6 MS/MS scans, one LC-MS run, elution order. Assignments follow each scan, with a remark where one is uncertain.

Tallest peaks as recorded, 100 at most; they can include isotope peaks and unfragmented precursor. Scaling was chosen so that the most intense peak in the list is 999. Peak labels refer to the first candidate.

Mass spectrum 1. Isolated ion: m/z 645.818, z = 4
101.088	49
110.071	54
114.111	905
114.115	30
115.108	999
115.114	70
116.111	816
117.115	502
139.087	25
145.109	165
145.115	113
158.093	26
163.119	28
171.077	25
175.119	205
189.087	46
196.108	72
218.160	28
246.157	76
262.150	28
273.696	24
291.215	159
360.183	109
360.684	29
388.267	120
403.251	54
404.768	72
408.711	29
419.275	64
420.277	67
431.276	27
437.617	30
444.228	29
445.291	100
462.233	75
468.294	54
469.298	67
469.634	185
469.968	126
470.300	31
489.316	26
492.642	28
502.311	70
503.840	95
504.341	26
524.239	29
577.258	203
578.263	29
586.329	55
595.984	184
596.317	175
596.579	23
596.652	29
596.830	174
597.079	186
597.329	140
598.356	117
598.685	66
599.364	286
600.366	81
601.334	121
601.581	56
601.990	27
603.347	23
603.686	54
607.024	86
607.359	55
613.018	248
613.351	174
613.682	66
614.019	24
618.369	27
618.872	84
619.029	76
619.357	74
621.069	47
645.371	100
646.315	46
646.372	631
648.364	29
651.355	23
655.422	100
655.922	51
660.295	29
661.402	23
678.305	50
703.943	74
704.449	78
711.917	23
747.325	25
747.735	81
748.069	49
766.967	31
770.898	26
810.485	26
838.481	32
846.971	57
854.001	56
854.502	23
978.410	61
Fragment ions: 291.215: y1, 388.267: y2, 445.291: y3, 502.311: y4, 599.364: y5, 246.157: b1, 462.233: b3, 577.258: b4, 678.305: b5, 655.422: y9-H3PO4^2, 703.943: y10-H3PO4^2, 660.295: b5-H2O, 747.325: b6-H2O, 978.410: b9-H3PO4, 218.160: a1, 145.109: intact tag, 114.111: reporter, 114.115: reporter, 115.108: reporter, 115.114: reporter, 116.111: reporter, 117.115: reporter, 578.263: b4 isotope, 600.366: y5 isotope, 655.922: y9-H3PO4^2 isotope, 704.449: y10-H3PO4^2 isotope
Proposed sequence: [+144.1021]-TSEDTSSGS[+79.9663]PPK[+144.1021]K[+144.1021]S[+79.9663]PGGPK[+144.1021]
Reliability: uncertain, 55%
Runners-up: [+144.1021]-TSEDTS[+79.9663]SGSPPK[+144.1021]K[+144.1021]S[+79.9663]PGGPK[+144.1021], outside chance, 20%; [+144.1021]-TSEDTSS[+79.9663]GSPPK[+144.1021]K[+144.1021]S[+79.9663]PGGPK[+144.1021], outside chance, 20%

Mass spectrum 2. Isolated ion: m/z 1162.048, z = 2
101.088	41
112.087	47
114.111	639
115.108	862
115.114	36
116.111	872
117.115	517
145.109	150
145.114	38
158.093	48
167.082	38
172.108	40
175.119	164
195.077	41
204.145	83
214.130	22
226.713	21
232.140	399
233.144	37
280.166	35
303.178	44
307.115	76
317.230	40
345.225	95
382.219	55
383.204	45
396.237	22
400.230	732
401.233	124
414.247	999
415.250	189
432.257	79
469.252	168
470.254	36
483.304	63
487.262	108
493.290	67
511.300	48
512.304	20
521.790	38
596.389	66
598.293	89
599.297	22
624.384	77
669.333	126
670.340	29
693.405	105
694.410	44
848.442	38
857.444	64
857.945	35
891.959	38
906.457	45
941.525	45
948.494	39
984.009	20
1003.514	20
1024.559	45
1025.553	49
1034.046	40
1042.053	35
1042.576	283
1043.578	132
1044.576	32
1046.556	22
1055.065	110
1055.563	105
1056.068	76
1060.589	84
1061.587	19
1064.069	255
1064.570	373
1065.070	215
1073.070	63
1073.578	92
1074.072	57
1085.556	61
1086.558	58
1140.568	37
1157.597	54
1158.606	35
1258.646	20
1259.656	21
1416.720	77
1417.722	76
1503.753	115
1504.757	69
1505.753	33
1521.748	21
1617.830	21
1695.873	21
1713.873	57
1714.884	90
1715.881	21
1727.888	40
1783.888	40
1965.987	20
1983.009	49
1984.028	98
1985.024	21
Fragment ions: 175.119: y1, 303.178: y3, 400.230: y4, 232.140: b1, 345.225: b2, 158.093: y1-NH3, 214.130: y2-H2O, 382.219: y4-H2O, 383.204: y4-NH3, 469.252: y5-H3PO4, 598.293: y6-H3PO4, 669.333: y7-H3PO4, 941.525: y8-H3PO4, 1042.576: y9-H3PO4, 521.790: y9-H3PO4^2, 1157.597: y10-H3PO4, 1258.646: y11-H3PO4, 1416.720: y13-H3PO4, 1503.753: y14-H3PO4, 857.444: y16-H3PO4^2, 414.247: b3-H3PO4, 511.300: b4-H3PO4, 624.384: b5-H3PO4, 1085.556: b10-H3PO4, 204.145: a1, 317.230: a2, 112.087: R-NH3 immonium, 145.109: intact tag, 114.111: reporter, 115.108: reporter, 115.114: reporter, 116.111: reporter, 117.115: reporter, 233.144: b1 isotope, 401.233: y4 isotope, 415.250: b3-H3PO4 isotope, 470.254: y5-H3PO4 isotope, 512.304: b4-H3PO4 isotope, 599.297: y6-H3PO4 isotope, 670.340: y7-H3PO4 isotope, 857.945: y16-H3PO4^2 isotope, 1043.578: y9-H3PO4 isotope, 1044.576: y9-H3PO4 2nd isotope, 1086.558: b10-H3PO4 isotope, 1158.606: y10-H3PO4 isotope, 1259.656: y11-H3PO4 isotope, 1417.722: y13-H3PO4 isotope, 1504.757: y14-H3PO4 isotope, 1505.753: y14-H3PO4 2nd isotope
Proposed sequence: [+144.1021]-SLS[+79.9663]PLSGTTDTK[+144.1021]AES[+79.9663]PAGR
Reliability: secure, 98%
Mods: an iTRAQ 4-plex tag on the N-terminus, phosphorylation on S3, an iTRAQ 4-plex tag on K12 and phosphorylation on S15; Chemical formula: C85[13C]6H157N25[15N]2O39P2; Intensity explained: 71%; Residues the ladder does not order: S3-S15, A17-G18

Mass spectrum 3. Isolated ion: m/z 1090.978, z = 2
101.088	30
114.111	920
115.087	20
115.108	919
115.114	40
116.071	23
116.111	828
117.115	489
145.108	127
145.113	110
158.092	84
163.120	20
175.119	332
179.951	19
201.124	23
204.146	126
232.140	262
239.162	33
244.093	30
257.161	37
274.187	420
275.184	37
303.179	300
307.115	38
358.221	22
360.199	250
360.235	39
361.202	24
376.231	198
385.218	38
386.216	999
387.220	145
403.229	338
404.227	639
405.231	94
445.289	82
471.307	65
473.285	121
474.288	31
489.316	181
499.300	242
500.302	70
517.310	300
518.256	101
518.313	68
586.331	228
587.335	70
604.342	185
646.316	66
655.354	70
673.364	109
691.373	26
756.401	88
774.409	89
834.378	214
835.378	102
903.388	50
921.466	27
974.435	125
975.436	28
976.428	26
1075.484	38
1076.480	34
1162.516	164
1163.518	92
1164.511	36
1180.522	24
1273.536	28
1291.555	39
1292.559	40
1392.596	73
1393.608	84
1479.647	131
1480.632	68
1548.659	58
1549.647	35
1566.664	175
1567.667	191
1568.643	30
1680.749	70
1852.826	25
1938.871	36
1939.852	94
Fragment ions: 175.119: y1, 274.187: y2, 403.229: y3, 518.256: y4, 646.316: y5, 834.378: y7, 232.140: b1, 303.179: b2, 404.227: b3, 517.310: b4, 604.342: b5, 691.373: b6, 921.466: b8, 158.092: y1-NH3, 257.161: y2-NH3, 385.218: y3-H2O, 974.435: y9-H3PO4, 1075.484: y10-H3PO4, 1162.516: y11-H3PO4, 1291.555: y12-H3PO4, 1392.596: y13-H3PO4, 1479.647: y14-H3PO4, 1566.664: y15-H3PO4, 386.216: b3-H2O, 499.300: b4-H2O, 586.331: b5-H2O, 673.364: b6-H2O, 774.409: b7-H2O, 1680.749: b16-H3PO4, 204.146: a1, 275.184: a2, 376.231: a3, 489.316: a4, 201.124: internal LS, 244.093: internal QD, 145.108: intact tag, 114.111: reporter, 115.108: reporter, 115.114: reporter, 116.111: reporter, 117.115: reporter, 387.220: b3-H2O isotope, 405.231: b3 isotope, 500.302: b4-H2O isotope, 518.313: b4 isotope, 587.335: b5-H2O isotope, 835.378: y7 isotope, 975.436: y9-H3PO4 isotope, 1076.480: y10-H3PO4 isotope, 1163.518: y11-H3PO4 isotope, 1164.511: y11-H3PO4 2nd isotope, 1292.559: y12-H3PO4 isotope, 1393.608: y13-H3PO4 isotope, 1567.667: y15-H3PO4 isotope
Proposed sequence: [+144.1021]-SATLSSTESTAS[+79.9663]GMQDEVR
Reliability: secure, 98%
Mods: an iTRAQ 4-plex tag on the N-terminus and phosphorylation on S12; Chemical formula: C80[13C]3H142N24[15N]O39PS; Intensity explained: 87%; Residues the ladder does not order: T7-E8, S9-S12, G13-M14

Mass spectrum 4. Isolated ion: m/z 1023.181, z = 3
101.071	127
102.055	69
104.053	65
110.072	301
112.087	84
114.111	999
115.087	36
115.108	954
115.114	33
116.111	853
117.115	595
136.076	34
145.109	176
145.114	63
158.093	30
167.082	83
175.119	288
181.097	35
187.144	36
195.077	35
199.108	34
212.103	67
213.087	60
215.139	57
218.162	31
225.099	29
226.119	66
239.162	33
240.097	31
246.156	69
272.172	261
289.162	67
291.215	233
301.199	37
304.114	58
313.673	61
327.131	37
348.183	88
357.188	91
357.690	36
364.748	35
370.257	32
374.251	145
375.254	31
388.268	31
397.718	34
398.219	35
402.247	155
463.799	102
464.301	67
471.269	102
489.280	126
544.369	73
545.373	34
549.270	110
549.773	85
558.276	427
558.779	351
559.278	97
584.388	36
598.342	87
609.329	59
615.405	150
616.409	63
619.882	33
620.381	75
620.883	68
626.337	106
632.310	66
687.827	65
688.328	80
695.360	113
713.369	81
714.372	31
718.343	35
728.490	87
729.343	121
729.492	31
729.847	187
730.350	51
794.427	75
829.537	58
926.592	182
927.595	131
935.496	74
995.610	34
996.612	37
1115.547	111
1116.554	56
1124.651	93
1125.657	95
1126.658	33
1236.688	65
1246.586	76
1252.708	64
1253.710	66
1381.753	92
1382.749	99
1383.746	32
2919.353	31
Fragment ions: 175.119: y1, 272.172: y2, 544.369: y3, 615.405: y4, 728.490: y5, 364.748: y5^2, 829.537: y6, 926.592: y7, 463.799: y7^2, 289.162: b2, 402.247: b3, 489.280: b4, 626.337: b5, 313.673: b5^2, 713.369: b6, 357.188: b6^2, 1115.547: b10, 558.276: b10^2, 1246.586: b11, 687.827: b12^2, 158.093: y1-NH3, 995.610: y8-H3PO4, 1124.651: y9-H3PO4, 1252.708: y10-H3PO4, 1381.753: y11-H3PO4, 471.269: b4-H2O, 695.360: b6-H2O, 348.183: b6-H2O^2, 794.427: b7-H2O, 397.718: b7-H2O^2, 549.270: b10-H2O^2, 729.343: b13-H2O^2, 374.251: a3, 598.342: a5, 181.097: internal PT-H2O, 187.144: internal TI-CO, 199.108: internal PT, 215.139: internal TI, 225.099: internal SH, 304.114: internal TSD, 370.257: internal K[+144.1021]P, 101.071: Q immonium, 102.055: E immonium, 104.053: M immonium, 110.072: H immonium, 112.087: R-NH3 immonium, 145.109: intact tag, 114.111: reporter, 115.108: reporter, 115.114: reporter, 116.111: reporter, 117.115: reporter, 357.690: b6^2 isotope, 375.254: a3 isotope, 398.219: b7-H2O^2 isotope, 464.301: y7^2 isotope, 545.373: y3 isotope, 549.773: b10-H2O^2 isotope, 558.779: b10^2 isotope, 559.278: b10^2 2nd isotope, 616.409: y4 isotope, 688.328: b12^2 isotope, 714.372: b6 isotope, 729.492: y5 isotope, 729.847: b13-H2O^2 isotope, 730.350: b13-H2O^2 2nd isotope, 927.595: y7 isotope, 996.612: y8-H3PO4 isotope, 1116.554: b10 isotope, 1125.657: y9-H3PO4 isotope, 1126.658: y9-H3PO4 2nd isotope, 1253.710: y10-H3PO4 isotope, 1382.749: y11-H3PO4 isotope, 1383.746: y11-H3PO4 2nd isotope
Proposed sequence: [+144.1021]-SGISHSVTSDMQTIEQES[+79.9663]PTLAK[+144.1021]PR
Reliability: probable, 90%
Mods: an iTRAQ 4-plex tag on the N-terminus, phosphorylation on S18 and an iTRAQ 4-plex tag on K23; Chemical formula: C120[13C]6H212N35[15N]2O47PS; Intensity explained: 87%; Residues the ladder does not order: S1-G2, V7-D10, T13-S18

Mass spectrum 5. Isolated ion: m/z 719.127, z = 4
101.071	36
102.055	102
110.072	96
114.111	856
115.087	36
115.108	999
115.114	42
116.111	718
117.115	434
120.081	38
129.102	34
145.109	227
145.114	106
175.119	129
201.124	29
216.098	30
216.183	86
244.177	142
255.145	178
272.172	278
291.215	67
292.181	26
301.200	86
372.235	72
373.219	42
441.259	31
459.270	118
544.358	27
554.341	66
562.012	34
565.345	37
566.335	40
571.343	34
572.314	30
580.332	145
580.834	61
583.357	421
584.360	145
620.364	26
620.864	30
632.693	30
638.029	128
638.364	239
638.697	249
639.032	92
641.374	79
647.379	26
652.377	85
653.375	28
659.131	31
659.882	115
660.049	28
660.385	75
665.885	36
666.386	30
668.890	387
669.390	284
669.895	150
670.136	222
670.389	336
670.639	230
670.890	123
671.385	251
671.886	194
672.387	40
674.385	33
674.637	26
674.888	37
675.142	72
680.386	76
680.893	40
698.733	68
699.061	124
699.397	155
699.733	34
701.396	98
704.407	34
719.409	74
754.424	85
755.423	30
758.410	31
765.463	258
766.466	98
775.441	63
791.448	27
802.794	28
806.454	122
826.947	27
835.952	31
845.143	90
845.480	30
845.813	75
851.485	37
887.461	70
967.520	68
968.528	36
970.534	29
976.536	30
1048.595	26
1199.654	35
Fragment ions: 175.119: y1, 272.172: y2, 373.219: y3, 583.357: y5, 292.181: y5^2, 244.177: b1, 372.235: b2, 459.270: b3, 701.396: b5, 758.410: b6, 887.461: b7, 580.332: b8^2, 255.145: y2-NH3, 565.345: y5-H2O, 566.335: y5-NH3, 652.377: y6-H3PO4, 765.463: y7-H3PO4, 967.520: y9-H3PO4, 620.364: y10-H3PO4^2, 668.890: y11-H3PO4^2, 441.259: b3-H2O, 554.341: b4-H2O, 216.183: a1, 201.124: internal SL, 216.098: internal QS, 572.314: internal PK[+144.1021]SD, 101.071: Q immonium, 102.055: E immonium, 145.109: intact tag, 114.111: reporter, 115.108: reporter, 115.114: reporter, 116.111: reporter, 117.115: reporter, 580.834: b8^2 isotope, 584.360: y5 isotope, 620.864: y10-H3PO4^2 isotope, 653.375: y6-H3PO4 isotope, 669.390: y11-H3PO4^2 isotope, 669.895: y11-H3PO4^2 2nd isotope, 766.466: y7-H3PO4 isotope, 968.528: y9-H3PO4 isotope
Proposed sequence: [+144.1021]-VQSLEGEK[+144.1021]LS[+79.9663]PK[+144.1021]SDIS[+79.9663]PLTPR
Reliability: probable, 95%
Mods: an iTRAQ 4-plex tag on the N-terminus, an iTRAQ 4-plex tag on K8, phosphorylation on S10, an iTRAQ 4-plex tag on K12 and phosphorylation on S16; Chemical formula: C111[13C]9H207N30[15N]3O43P2; Intensity explained: 61%; Residues the ladder does not order: L4-E5, L9-S16, P17-L18

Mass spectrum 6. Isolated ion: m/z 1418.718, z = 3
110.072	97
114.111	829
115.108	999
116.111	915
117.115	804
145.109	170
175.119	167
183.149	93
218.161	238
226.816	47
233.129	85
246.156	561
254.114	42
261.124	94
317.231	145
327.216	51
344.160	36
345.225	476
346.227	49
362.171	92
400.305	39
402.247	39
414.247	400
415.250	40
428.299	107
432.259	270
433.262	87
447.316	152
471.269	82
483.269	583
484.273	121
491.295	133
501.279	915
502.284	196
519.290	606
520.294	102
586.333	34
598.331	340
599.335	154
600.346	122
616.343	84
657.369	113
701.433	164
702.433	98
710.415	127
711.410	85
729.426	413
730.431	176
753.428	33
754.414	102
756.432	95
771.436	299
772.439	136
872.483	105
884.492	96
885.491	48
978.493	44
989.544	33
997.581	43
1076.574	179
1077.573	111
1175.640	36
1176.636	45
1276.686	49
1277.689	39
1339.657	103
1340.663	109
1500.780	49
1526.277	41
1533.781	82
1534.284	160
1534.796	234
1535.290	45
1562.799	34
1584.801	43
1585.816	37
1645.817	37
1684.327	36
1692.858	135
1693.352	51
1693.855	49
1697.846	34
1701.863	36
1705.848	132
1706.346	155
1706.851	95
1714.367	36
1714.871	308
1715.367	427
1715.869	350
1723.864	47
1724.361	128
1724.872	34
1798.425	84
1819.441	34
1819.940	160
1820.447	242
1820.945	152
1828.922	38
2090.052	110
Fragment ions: 175.119: y1, 771.436: y7, 872.483: y8, 1076.574: y10, 1175.640: y11, 1276.686: y12, 1500.780: y14, 246.156: b1, 345.225: b2, 432.259: b3, 519.290: b4, 616.343: b5, 729.426: b6, 989.544: b8, 753.428: y7-H2O, 754.414: y7-NH3, 1533.781: y30-H3PO4^2, 1714.367: y33-H3PO4^2, 1819.441: y35-H3PO4^2, 327.216: b2-H2O, 414.247: b3-H2O, 501.279: b4-H2O, 598.331: b5-H2O, 218.161: a1, 317.231: a2, 491.295: a4, 701.433: a6, 233.129: internal PY-CO, 261.124: internal PY, 344.160: internal PYT-H2O, 362.171: internal PYT, 110.072: H immonium, 145.109: intact tag, 114.111: reporter, 115.108: reporter, 116.111: reporter, 117.115: reporter, 346.227: b2 isotope, 415.250: b3-H2O isotope, 433.262: b3 isotope, 502.284: b4-H2O isotope, 520.294: b4 isotope, 599.335: b5-H2O isotope, 702.433: a6 isotope, 730.431: b6 isotope, 772.439: y7 isotope, 1077.573: y10 isotope, 1176.636: y11 isotope, 1277.689: y12 isotope, 1534.284: y30-H3PO4^2 isotope, 1534.796: y30-H3PO4^2 2nd isotope, 1535.290: y30-H3PO4^2 3rd isotope
Proposed sequence: [+144.1021]-TVSSPIPYTPS[+79.9663]PSSSRPISPGLSYASHTVGFTPPTSLTR
Reliability: outside chance, 30%
Runners-up: [+144.1021]-TVSSPIPYT[+79.9663]PSPSSSRPISPGLSYASHTVGFTPPTSLTR, outside chance, 15%; [+144.1021]-TVSSPIPYTPSPSSSRPIS[+79.9663]PGLSYASHTVGFTPPTSLTR, outside chance, 10%; [+144.1021]-TVSSPIPYTPSPSSS[+79.9663]RPISPGLSYASHTVGFTPPTSLTR, outside chance, 5%

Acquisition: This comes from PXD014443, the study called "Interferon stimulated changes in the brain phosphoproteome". Sample source (organism): Mus musculus. Experimental condition: material: primary astrocytes; extract: singly phosphorylated peptides; fraction: 2. Cleavage enzyme: trypsin. The instrument used was Q Exactive.